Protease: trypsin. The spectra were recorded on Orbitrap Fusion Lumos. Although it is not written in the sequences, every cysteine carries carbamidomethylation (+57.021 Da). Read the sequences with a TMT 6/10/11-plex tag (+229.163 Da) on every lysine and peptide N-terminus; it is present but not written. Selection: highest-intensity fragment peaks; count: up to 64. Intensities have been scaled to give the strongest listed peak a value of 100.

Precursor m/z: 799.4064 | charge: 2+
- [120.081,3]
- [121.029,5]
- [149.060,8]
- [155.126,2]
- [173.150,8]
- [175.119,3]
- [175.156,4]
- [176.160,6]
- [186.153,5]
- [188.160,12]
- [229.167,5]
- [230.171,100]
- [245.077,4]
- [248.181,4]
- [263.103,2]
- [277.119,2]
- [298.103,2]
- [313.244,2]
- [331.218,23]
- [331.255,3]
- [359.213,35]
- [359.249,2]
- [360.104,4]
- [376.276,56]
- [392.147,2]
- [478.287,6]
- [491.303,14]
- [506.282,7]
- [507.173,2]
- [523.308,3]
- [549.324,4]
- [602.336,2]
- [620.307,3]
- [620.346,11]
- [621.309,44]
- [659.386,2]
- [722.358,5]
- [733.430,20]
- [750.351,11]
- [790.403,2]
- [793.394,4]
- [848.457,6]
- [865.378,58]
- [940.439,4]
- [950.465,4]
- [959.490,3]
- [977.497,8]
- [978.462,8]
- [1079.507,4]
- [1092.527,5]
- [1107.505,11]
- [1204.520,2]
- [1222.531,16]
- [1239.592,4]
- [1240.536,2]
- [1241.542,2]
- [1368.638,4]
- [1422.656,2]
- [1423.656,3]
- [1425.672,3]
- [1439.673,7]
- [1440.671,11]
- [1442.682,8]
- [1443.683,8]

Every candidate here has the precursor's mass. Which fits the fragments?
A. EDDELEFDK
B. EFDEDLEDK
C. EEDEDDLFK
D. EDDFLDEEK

B. The matched b and y ions number 7 for A, 17 for B, 5 for C and 5 for D.

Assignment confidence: 99%
Assigned peaks:
- 120.081: imm F
- 230.171: tag ion
- 245.077: internal DE
- 263.103: internal FD
- 331.218: a1
- 359.213: b1
- 359.249: y1-NH3
- 360.104: internal DED
- 376.276: y1
- 392.147: internal FDE
- 478.287: a2
- 491.303: y2
- 506.282: b2
- 507.173: internal FDED
- 602.336: y3-H2O
- 620.307: y8 2+
- 620.346: y3
- 621.309: b3
- 722.358: a4
- 733.430: y4
- 750.351: b4
- 790.403: precursor-H2O 2+
- 848.457: y5
- 865.378: b5
- 950.465: a6
- 959.490: y6-H2O
- 977.497: y6
- 978.462: b6
- 1079.507: a7
- 1092.527: y7
- 1107.505: b7
- 1204.520: b8-H2O
- 1222.531: b8
- 1239.592: y8